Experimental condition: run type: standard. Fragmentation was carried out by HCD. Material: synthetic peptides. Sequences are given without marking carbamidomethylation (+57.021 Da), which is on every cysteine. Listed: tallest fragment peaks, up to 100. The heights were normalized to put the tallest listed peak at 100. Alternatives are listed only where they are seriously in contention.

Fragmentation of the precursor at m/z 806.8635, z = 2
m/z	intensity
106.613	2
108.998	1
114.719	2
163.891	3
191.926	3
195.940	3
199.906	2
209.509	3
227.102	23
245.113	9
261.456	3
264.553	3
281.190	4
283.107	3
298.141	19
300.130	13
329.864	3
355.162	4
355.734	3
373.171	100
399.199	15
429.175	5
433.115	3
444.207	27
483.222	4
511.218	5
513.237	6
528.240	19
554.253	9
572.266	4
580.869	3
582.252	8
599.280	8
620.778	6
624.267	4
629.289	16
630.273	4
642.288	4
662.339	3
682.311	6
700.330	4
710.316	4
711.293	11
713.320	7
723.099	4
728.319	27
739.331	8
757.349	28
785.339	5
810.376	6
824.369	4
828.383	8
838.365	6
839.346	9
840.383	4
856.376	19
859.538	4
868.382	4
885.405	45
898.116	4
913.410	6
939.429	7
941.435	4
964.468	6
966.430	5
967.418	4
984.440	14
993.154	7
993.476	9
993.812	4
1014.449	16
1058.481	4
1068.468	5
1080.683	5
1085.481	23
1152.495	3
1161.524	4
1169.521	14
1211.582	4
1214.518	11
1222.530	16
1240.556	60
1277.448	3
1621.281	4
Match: GNQVEAEGAGAGQAPEAG [0.99]
Modifications: none; Elemental formula: C64H101N21O28; Backbone bonds with an ion: 12 of 17
Peaks accounted for:
227.102  int(PE)
283.107  b3-NH3
298.141  int(APE)
300.130  b3
355.162  y4-H2O
373.171  y4
399.199  b4
444.207  y5
511.218  b5-NH3
528.240  b5
554.253  y6-H2O
572.266  y6
582.252  b6-NH3
599.280  b6
629.289  y7
682.311  y8-H2O
700.330  y8
710.316  b7-H2O
711.293  b7-NH3
728.319  b7
739.331  y9-H2O
757.349  y9
785.339  b8
810.376  y10-H2O
828.383  y10
838.365  b9-H2O
839.346  b9-NH3
856.376  b9
868.382  y11-NH3
885.405  y11
913.410  b10
966.430  b11-H2O
967.418  b11-NH3
984.440  b11
1014.449  y12
1068.468  y13-NH3
1085.481  y13
1152.495  b13-NH3
1169.521  b13
1214.518  y14
1222.530  b14-H2O
1240.556  b14